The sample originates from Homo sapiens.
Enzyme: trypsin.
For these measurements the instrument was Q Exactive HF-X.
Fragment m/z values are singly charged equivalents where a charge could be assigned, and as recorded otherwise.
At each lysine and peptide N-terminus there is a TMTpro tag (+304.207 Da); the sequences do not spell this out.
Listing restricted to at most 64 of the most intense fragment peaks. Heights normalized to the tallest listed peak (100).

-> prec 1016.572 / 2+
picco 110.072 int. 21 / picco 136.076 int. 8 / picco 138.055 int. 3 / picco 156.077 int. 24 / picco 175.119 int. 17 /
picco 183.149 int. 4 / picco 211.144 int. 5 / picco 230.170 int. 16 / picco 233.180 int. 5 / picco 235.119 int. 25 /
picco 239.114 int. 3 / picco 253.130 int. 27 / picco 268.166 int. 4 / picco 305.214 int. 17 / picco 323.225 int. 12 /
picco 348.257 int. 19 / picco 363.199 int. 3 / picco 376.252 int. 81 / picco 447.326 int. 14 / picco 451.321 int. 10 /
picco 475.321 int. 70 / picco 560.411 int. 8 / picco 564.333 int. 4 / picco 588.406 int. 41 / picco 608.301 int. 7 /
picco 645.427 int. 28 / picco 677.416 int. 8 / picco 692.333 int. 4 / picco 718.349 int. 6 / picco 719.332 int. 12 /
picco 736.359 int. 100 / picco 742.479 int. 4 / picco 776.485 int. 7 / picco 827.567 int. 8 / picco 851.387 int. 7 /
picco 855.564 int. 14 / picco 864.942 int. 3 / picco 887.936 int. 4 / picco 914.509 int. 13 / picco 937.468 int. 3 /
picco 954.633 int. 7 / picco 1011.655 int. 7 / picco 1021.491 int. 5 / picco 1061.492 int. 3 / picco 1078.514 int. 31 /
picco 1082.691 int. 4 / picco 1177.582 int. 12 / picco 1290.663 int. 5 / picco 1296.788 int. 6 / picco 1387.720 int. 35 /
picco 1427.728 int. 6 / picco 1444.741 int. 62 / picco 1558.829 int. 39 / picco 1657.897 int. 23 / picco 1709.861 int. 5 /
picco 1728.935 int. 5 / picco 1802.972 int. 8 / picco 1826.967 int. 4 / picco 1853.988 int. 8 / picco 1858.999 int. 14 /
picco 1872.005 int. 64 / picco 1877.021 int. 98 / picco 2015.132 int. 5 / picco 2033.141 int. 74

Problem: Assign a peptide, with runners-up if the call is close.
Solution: AVLGPLVGAVDQGTSSTR - 99%

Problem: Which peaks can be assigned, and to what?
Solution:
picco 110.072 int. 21 n/a / picco 136.076 int. 8 n/a / picco 138.055 int. 3 n/a / picco 156.077 int. 24 n/a / picco 175.119 int. 17 y1 /
picco 183.149 int. 4 int(PL-CO) / picco 211.144 int. 5 int(PL) / picco 230.170 int. 16 n/a / picco 233.180 int. 5 n/a / picco 235.119 int. 25 n/a /
picco 239.114 int. 3 n/a / picco 253.130 int. 27 n/a / picco 268.166 int. 4 int(LGP) / picco 305.214 int. 17 intact tag / picco 323.225 int. 12 n/a /
picco 348.257 int. 19 a1 / picco 363.199 int. 3 y3 / picco 376.252 int. 81 b1 / picco 447.326 int. 14 a2 / picco 451.321 int. 10 n/a /
picco 475.321 int. 70 b2 / picco 560.411 int. 8 a3 / picco 564.333 int. 4 n/a / picco 588.406 int. 41 b3 / picco 608.301 int. 7 y6 /
picco 645.427 int. 28 b4 / picco 677.416 int. 8 n/a / picco 692.333 int. 4 n/a / picco 718.349 int. 6 y7-H2O / picco 719.332 int. 12 y7-NH3 /
picco 736.359 int. 100 y7 / picco 742.479 int. 4 b5 / picco 776.485 int. 7 n/a / picco 827.567 int. 8 a6 / picco 851.387 int. 7 y8 /
picco 855.564 int. 14 b6 / picco 864.942 int. 3 n/a / picco 887.936 int. 4 n/a / picco 914.509 int. 13 n/a / picco 937.468 int. 3 n/a /
picco 954.633 int. 7 b7 / picco 1011.655 int. 7 b8 / picco 1021.491 int. 5 y10 / picco 1061.492 int. 3 y11-NH3 / picco 1078.514 int. 31 y11 /
picco 1082.691 int. 4 b9 / picco 1177.582 int. 12 y12 / picco 1290.663 int. 5 y13 / picco 1296.788 int. 6 b11 / picco 1387.720 int. 35 y14 /
picco 1427.728 int. 6 n/a / picco 1444.741 int. 62 y15 / picco 1558.829 int. 39 n/a / picco 1657.897 int. 23 n/a / picco 1709.861 int. 5 n/a /
picco 1728.935 int. 5 n/a / picco 1802.972 int. 8 n/a / picco 1826.967 int. 4 n/a / picco 1853.988 int. 8 n/a / picco 1858.999 int. 14 n/a /
picco 1872.005 int. 64 n/a / picco 1877.021 int. 98 n/a / picco 2015.132 int. 5 n/a / picco 2033.141 int. 74 n/a

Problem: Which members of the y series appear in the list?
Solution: y1, y3, y6, y7, y8, y10, y11, y12, y13, y14 and y15.

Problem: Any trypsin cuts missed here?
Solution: There are none.

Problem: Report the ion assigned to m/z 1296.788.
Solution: Identity of m/z 1296.788: b11 - the first 11 residues (AVLGPLVGAVD), charge 1+.

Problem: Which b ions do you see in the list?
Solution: b1, b2, b3, b4, b5, b6, b7, b8, b9 and b11.